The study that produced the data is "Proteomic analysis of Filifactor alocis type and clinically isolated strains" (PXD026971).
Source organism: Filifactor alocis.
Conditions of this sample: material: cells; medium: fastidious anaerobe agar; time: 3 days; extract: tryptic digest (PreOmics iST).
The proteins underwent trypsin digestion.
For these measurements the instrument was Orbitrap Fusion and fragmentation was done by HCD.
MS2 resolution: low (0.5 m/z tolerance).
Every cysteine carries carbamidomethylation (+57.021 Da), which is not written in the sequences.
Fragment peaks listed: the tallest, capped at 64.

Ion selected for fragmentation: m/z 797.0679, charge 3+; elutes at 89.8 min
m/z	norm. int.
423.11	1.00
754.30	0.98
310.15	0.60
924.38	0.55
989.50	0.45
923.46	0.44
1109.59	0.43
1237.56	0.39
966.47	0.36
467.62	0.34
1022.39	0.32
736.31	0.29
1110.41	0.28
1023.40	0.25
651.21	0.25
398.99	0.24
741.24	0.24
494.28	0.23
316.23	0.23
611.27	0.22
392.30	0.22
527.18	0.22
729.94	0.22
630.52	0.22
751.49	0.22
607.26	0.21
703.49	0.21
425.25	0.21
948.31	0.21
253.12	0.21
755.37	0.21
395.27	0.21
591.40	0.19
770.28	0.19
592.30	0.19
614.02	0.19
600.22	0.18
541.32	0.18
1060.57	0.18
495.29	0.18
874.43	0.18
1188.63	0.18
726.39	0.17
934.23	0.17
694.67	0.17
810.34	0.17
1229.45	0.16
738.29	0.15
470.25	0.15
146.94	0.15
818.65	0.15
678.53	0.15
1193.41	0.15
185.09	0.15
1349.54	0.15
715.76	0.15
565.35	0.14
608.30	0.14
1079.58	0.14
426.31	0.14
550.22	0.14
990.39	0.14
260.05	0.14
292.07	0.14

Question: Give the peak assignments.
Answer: 146.94 y1 | 253.12 b2 | 292.07 b3-H2O or y2-H2O | 310.15 y2 | 423.11 b4 | 494.28 y4 | 607.26 y5 | 736.31 b7-H2O | 738.29 y6 | 754.30 b7 | 755.37 b7 isotope | 770.28 y14++ | 818.65 y15++ | 923.46 y8 | 924.38 a9 | 948.31 b18++ | 1022.39 y9 | 1109.59 y10 | 1110.41 y10 isotope | 1237.56 y11 | 1349.54 b13-H2O or y12-NH3

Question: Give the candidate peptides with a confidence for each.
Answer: DHGIPAYPTAEQSVNAMIALYK (99%)